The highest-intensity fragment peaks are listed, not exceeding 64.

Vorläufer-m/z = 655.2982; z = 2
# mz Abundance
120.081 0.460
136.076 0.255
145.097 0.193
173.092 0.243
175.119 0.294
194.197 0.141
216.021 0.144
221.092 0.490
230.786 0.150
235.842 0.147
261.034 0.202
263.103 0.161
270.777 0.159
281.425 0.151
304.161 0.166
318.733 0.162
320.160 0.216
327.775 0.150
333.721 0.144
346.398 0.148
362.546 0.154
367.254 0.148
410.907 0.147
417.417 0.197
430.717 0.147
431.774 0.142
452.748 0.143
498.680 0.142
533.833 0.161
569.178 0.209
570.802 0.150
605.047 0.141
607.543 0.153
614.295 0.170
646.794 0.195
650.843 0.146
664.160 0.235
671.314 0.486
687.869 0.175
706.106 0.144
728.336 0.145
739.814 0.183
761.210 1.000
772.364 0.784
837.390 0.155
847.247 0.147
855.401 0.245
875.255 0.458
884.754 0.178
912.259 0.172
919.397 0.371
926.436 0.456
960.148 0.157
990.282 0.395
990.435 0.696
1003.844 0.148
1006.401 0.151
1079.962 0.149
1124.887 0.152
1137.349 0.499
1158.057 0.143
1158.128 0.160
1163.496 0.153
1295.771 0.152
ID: YGVAM(ox)TGEFYR
Certainty: 99%
Modifications: oxidation on M5 | Chemical formula: C59H84N14O18S | Monoisotopic mass: 1308.5809 Da | Precursor mass error: +0.7 ppm | Cleavages seen: 7 of 10 | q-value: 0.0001 | Taxon: Chlamydomonas reinhardtii | Observed mass: 1308.582 Da
Annotated peaks:
y1: 175.119
y4: 614.295
y5: 671.314
y6: 772.364
y7: 919.397
y8: 990.435
b2: 221.092
b3: 320.160
y7-CH4SO: 855.401
y8-CH4SO: 926.436
Imm-F: 120.081
Imm-Y: 136.076

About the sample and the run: organism=Chlamydomonas reinhardtii. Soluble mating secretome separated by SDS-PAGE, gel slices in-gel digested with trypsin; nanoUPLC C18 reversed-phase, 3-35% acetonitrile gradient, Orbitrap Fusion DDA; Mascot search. Conditions of this sample: material: soluble secretome of mating gametes; extract: SDS-PAGE gel slice, tryptic digest. Protease used: trypsin. The instrument used was Orbitrap Fusion.